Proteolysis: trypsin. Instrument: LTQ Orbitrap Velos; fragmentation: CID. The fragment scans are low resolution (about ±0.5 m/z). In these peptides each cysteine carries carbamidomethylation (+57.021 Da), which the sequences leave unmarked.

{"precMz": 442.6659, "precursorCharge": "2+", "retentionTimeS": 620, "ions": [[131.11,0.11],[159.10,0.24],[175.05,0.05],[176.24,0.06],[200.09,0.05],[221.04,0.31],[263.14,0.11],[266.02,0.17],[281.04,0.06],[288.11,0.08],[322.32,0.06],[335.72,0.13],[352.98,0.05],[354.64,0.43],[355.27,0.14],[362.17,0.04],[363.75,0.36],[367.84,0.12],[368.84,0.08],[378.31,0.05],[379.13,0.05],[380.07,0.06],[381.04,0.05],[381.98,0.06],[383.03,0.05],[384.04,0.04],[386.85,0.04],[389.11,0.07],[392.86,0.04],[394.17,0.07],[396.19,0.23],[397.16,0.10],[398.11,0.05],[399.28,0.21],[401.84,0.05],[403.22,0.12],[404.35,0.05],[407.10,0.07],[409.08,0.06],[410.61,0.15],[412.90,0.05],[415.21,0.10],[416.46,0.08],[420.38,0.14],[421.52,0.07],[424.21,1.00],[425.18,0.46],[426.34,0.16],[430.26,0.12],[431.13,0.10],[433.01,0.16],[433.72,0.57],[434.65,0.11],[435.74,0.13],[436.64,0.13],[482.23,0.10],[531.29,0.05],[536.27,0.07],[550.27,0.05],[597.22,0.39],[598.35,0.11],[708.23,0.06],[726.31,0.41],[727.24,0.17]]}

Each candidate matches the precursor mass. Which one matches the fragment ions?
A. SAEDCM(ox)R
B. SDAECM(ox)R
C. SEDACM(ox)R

Candidate A. The b and y ions that match come to 10 for A, 5 for B and 5 for C.

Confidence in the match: 0.99
Assignments: 131.11 [a2], 159.10 [b2], 175.05 [y1], 288.11 [b3], 322.32 [y2], 363.75 [y5^2], 399.28 [y6^2], 403.22 [b4], 433.72 [precursor-18^2], 482.23 [y3], 597.22 [y4], 598.35 [y4 iso1], 708.23 [y5-18], 726.31 [y5], 727.24 [y5 iso1]